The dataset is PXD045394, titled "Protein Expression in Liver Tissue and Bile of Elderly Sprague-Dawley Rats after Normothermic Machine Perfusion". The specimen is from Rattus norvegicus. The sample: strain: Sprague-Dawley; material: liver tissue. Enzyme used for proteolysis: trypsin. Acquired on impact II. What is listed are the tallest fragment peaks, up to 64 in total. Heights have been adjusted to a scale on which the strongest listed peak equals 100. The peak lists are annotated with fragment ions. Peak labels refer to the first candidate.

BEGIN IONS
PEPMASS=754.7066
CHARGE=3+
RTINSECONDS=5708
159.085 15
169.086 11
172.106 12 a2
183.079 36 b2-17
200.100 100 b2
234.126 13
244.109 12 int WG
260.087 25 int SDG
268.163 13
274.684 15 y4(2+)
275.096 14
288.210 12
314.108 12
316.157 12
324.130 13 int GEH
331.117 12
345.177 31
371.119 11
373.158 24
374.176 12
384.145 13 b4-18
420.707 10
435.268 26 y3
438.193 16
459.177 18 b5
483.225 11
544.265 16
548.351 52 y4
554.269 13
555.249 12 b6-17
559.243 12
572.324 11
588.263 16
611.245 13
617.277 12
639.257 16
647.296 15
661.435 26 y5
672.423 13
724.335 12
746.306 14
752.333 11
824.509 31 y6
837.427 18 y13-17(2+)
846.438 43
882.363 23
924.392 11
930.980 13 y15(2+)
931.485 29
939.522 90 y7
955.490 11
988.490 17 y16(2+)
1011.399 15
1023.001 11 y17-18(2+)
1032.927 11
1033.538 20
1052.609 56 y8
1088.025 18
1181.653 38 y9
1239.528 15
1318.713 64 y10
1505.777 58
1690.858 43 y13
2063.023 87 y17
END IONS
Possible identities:
1. AQSDGIWGEHEIDYILFLR (confident)
Modified residues: none
Calculated monoisotopic mass: 2261.1117 Da
Error: -6.1 ppm
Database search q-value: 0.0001
Source protein: Isopentenyl-diphosphate Delta-isomerase 1 (Idi1, O35760)
Protein's organism: Rattus norvegicus
Neutral mass: 2261.098 Da